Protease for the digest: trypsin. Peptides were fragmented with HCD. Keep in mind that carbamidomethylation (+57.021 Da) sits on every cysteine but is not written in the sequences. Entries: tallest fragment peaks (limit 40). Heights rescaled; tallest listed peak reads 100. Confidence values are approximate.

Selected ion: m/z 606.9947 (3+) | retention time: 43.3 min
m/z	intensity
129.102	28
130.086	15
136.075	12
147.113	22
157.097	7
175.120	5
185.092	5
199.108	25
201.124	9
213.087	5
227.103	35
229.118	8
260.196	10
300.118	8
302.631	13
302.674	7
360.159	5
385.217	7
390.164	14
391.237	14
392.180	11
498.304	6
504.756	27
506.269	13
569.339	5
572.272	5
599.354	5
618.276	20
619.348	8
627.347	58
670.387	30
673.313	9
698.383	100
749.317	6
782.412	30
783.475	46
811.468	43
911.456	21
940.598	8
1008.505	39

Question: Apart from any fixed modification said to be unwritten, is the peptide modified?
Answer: No modifications to list.

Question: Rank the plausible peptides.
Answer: LRDLEALPEYLDMLK
Chance of being right: 0.99
Also possible: -

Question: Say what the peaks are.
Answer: 147.11 = y1 +K | 260.20 = y2 +L | 391.24 = y3 +M | 506.27 = y4 +D | 619.35 = y5 +L | 782.41 = y6 +Y | 911.46 = y7 +E | 1008.51 = y8 +P | 504.76 = y8^2 | 385.22 = b3 +LRD | 498.30 = b4 +L | 627.35 = b5 +E | 698.38 = b6 +A | 811.47 = b7 +L | 129.10 = y1-18 | 130.09 = y1-17 | 599.35 = a5 | 670.39 = a6 | 783.48 = a7 | 199.11 = internal-PE-28 | 201.12 = internal-DL-28 | 227.10 = internal-PE | 229.12 = internal-DL | 360.16 = internal-LDM | 390.16 = internal-PEY | 392.18 = internal-YLD | 618.28 = internal-PEYLD | 749.32 = internal-PEYLDM | 136.08 = immonium Y

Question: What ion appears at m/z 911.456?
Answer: Ion: y7. m/z: 911.456. Corresponds to the last 7 residues (EYLDMLK), charge 1+.

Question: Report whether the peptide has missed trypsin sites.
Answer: 1 left uncut: after R2.

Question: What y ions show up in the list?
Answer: y1, y2, y3, y4, y5, y6, y7 and y8.

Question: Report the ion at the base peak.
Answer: The identity of the m/z 698.383 peak is b6: the first 6 residues (LRDLEA), charge 1+.